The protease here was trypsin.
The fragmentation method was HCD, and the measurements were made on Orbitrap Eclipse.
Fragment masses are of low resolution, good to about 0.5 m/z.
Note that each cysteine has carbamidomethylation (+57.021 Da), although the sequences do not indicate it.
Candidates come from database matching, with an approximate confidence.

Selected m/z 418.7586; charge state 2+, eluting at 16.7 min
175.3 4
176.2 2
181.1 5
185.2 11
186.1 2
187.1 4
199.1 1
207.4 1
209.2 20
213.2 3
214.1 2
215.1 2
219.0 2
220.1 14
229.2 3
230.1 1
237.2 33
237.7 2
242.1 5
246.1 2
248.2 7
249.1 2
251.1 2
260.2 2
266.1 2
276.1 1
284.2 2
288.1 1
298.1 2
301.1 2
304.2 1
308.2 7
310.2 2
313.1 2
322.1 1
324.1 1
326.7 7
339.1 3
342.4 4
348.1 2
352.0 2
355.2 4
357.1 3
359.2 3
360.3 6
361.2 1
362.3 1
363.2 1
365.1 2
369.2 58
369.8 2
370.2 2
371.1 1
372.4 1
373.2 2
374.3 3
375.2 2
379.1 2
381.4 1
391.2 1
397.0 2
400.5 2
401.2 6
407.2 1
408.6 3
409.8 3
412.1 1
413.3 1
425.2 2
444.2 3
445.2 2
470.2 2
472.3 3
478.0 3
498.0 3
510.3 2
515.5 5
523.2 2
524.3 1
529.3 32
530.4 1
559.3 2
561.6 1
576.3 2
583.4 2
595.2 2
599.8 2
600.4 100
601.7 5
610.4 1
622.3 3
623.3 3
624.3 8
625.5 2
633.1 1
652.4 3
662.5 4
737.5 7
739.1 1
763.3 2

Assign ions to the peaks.
600.4 (y6); 369.2 (y7^2); 237.2 (b2); 529.3 (y5); 209.2 (a2); 220.1 (b2-NH3); 737.5 (y7); 308.2 (b3); 662.5 (b7); 359.2 (y3); 472.3 (y4); 246.1 (y2); 365.1 (b4); 530.4 (y5 13C)

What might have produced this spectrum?
  VHAGILAR - 0.99

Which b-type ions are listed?
b2, b3, b4 and b7.

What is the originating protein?
Bifunctional purine biosynthesis protein ATIC (Atic, Q9CWJ9), residues 72 to 79.

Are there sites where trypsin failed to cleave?
It has none.

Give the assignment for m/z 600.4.
You are looking at y6 at m/z 600.4, which corresponds to the last 6 residues (AGILAR), charge 1+.